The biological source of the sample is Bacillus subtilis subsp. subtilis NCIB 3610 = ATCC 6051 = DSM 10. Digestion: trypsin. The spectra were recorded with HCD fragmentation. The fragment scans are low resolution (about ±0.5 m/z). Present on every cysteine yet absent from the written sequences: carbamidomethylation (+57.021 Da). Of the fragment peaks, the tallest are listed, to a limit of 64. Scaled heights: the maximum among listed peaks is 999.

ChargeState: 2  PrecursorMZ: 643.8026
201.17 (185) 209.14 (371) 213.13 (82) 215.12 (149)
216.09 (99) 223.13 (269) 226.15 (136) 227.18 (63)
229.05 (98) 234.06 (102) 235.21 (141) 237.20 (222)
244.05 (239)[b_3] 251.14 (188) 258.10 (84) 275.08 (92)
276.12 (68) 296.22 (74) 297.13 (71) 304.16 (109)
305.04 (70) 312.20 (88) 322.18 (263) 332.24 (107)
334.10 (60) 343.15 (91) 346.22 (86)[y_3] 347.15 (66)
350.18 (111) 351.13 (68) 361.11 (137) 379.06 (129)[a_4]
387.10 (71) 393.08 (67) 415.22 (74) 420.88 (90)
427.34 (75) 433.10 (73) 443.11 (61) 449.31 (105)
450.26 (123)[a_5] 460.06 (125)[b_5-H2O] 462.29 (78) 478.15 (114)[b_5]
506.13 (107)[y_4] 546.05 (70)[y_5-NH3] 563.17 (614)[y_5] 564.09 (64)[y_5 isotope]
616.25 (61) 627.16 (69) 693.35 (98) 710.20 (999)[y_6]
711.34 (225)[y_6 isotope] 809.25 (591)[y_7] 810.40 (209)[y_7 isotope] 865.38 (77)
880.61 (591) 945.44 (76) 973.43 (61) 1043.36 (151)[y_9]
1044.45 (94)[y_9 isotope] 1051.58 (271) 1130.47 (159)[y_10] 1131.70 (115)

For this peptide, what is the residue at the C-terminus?
It is arginine (R).

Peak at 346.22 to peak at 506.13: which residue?
Difference 159.91, in line with cysteine (C) with carbamidomethylation (residue mass 160.03).

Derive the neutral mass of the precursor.
1285.591 Da, found by subtracting 1.00728 from the m/z and multiplying the difference by 2.

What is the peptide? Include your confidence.
GVSYAVFGCGNR (confidence 99%)

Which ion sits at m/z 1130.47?
The peak at m/z 1130.47 is the ion y_10, which here means the last 10 residues (SYAVFGCGNR), charge 1+.